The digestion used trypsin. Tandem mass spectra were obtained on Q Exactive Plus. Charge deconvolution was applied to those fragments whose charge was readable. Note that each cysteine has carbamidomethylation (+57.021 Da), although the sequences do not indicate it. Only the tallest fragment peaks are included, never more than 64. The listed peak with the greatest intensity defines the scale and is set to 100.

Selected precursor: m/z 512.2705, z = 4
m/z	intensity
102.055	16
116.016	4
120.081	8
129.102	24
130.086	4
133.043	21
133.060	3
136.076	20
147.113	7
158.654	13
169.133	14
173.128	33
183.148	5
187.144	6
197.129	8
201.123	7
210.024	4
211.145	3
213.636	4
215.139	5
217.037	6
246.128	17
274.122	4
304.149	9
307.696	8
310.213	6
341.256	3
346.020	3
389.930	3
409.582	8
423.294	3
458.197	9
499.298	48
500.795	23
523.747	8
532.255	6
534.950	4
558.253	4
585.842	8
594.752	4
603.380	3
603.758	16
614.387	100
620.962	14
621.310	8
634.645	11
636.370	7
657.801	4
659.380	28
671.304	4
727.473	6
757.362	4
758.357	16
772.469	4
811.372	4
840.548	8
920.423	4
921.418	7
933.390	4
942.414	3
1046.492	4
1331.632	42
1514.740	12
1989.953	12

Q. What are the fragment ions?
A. 102.055 -> immonium E, 129.102 -> y1-H2O, 130.086 -> y1-NH3, 133.043 -> a1, 147.113 -> y1, 246.128 -> a2, 274.122 -> b2, 307.696 -> y5²⁺, 458.197 -> b8-H2O²⁺, 500.795 -> y8²⁺, 523.747 -> b9²⁺, 585.842 -> y10²⁺, 594.752 -> b10-H2O²⁺, 603.758 -> b10²⁺, 614.387 -> y5, 636.370 -> y11²⁺, 727.473 -> y6, 840.548 -> y7, 933.390 -> b8, 1046.492 -> b9

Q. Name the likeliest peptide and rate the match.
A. CIKDEETGLCLLPLKEK 0.99

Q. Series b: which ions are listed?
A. b2, b8, b9 and b10.

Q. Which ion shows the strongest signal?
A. The peak at m/z 614.387 is y5: the last 5 residues (PLKEK), charge 1+.

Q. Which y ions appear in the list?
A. y1, y5, y6, y7, y8, y10 and y11.

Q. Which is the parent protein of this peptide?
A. Desmoplakin (DSP, P15924), residues 2433 to 2449.